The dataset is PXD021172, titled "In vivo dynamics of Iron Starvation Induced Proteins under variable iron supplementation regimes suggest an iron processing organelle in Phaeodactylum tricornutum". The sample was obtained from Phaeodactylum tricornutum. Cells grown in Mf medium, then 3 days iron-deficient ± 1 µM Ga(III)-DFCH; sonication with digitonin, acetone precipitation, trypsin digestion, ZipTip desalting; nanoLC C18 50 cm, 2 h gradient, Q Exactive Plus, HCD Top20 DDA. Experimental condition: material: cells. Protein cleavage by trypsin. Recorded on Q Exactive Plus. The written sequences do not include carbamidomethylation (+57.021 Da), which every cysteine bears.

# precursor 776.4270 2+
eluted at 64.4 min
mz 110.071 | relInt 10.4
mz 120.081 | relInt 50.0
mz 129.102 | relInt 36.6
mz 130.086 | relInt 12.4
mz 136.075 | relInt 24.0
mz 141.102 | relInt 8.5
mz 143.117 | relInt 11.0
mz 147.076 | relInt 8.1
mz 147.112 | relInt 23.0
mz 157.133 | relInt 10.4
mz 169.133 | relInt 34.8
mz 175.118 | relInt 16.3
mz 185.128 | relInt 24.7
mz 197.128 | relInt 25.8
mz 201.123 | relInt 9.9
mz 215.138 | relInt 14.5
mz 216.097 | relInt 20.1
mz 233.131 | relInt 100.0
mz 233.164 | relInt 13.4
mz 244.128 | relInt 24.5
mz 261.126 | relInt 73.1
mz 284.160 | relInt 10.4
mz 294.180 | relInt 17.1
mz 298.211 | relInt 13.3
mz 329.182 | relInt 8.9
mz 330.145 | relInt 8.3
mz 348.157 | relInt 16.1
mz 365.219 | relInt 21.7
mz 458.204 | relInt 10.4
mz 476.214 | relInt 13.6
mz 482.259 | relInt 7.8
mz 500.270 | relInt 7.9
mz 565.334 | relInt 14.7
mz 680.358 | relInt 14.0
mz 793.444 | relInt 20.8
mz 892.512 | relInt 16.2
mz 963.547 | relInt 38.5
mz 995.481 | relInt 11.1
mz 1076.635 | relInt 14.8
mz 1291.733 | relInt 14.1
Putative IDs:
1. M(+15.99)LSQIAVLDTVAFK	99%
Mods: oxidation on M1 | Chemical formula: C70H118N16O21S | Calculated monoisotopic mass: 1550.8378 Da | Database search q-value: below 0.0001 | Observed mass: 1550.839 Da
Fragment ions: 147.112 = y1; 294.180 = y2; 365.219 = y3; 565.334 = y5; 680.358 = y6; 793.444 = y7; 892.512 = y8; 963.547 = y9; 1076.635 = y10; 1291.733 = y12; 261.126 = b2; 348.157 = b3; 476.214 = b4; 129.102 = y1-H2O; 130.086 = y1-NH3; 197.128 = b2-CH4SO; 284.160 = b3-CH4SO; 330.145 = b3-H2O; 458.204 = b4-H2O; 233.131 = a2; 157.133 = internal IA-CO; 185.128 = internal IA; 201.123 = internal LS; 216.097 = internal SQ; 329.182 = internal LSQ; 120.081 = F immonium